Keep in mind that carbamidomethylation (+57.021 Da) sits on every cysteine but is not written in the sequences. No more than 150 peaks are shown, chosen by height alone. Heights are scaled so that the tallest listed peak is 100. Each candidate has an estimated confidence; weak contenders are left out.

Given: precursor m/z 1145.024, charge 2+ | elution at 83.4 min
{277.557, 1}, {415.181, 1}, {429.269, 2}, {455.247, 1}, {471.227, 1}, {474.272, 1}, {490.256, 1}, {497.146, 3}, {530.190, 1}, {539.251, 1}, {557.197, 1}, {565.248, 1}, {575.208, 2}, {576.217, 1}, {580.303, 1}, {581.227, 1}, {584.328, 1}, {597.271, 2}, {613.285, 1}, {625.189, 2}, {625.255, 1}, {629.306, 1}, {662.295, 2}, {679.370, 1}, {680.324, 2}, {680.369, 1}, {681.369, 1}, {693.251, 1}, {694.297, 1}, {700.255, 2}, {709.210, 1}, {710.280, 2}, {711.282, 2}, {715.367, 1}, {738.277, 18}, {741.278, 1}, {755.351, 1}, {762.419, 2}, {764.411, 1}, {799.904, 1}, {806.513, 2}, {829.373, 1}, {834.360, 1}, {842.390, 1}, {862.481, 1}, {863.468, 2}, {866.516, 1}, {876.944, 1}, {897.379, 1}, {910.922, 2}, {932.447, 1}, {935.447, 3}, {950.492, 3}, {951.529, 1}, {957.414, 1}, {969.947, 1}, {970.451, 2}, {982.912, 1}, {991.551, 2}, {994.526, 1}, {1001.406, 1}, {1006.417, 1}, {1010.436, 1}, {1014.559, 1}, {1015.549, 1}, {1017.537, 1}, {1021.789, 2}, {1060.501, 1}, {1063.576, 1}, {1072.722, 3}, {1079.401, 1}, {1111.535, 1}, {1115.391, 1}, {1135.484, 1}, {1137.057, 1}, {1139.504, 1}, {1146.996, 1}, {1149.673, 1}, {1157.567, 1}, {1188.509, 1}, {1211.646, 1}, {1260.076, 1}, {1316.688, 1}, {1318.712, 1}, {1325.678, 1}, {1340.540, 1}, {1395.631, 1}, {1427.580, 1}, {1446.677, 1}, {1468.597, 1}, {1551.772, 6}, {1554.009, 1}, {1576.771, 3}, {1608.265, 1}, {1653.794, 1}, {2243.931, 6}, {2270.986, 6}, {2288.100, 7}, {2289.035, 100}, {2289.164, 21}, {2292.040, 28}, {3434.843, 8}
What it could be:
1) YCGDELPEDFISTGNVMTLK (confidence 90%)
Monoisotopic mass: 2288.0341 Da
Observed mass: 2288.033 Da
Order not shown by the fragments: Y1-E5, P7-E8, G14-K20
Peak labels:
  762.419 y7
  863.468 y8
  950.492 y9
  1063.576 y10
  1325.678 y12
  1551.772 y14
  625.189 b5
  738.277 b6
  1079.401 b9
  474.272 y4-H2O
  710.280 a6
  2289.035 p
  711.282 a6 13C

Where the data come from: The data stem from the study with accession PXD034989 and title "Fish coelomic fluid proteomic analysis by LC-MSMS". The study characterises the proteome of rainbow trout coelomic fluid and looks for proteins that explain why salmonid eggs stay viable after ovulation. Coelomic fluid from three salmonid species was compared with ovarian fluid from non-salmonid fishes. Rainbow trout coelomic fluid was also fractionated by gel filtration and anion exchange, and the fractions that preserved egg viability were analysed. The protease here was trypsin. Tandem mass spectra were obtained on timsTOF Pro.